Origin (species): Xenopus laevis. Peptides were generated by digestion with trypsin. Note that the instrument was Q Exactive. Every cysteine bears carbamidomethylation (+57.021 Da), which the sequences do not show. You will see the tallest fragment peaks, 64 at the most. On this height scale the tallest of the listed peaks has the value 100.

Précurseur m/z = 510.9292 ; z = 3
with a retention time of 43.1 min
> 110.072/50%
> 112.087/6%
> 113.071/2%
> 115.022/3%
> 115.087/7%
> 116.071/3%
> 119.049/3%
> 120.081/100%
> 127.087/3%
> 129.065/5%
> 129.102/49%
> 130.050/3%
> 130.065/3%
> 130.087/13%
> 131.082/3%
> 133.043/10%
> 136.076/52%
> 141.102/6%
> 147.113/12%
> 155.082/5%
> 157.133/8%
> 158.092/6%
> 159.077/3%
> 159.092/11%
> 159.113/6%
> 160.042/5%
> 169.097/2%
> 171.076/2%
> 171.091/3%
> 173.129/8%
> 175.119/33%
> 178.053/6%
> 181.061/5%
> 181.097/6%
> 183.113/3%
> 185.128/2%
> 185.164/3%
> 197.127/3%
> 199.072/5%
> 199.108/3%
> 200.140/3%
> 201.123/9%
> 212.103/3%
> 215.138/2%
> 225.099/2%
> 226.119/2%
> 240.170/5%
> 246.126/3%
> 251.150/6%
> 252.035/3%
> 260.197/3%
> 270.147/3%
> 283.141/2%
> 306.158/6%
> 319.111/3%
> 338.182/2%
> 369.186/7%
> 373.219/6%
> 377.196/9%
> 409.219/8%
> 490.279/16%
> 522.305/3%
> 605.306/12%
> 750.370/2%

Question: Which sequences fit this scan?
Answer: LSHALQEFDLAMR, probability 99%

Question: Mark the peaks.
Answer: 175.119 [y1] | 306.158 [y2] | 377.196 [y3] | 490.279 [y4] | 605.306 [y5] | 201.123 [b2] | 338.182 [b3] | 409.219 [b4] | 522.305 [b5] | 158.092 [y1-NH3] | 183.113 [b2-H2O] | 173.129 [a2] | 157.133 [internal AL-CO] | 185.128 [internal AL] | 225.099 [internal SH] | 110.072 [imm. H] | 112.087 [imm. R-NH3] | 120.081 [imm. F]

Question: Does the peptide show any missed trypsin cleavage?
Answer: No.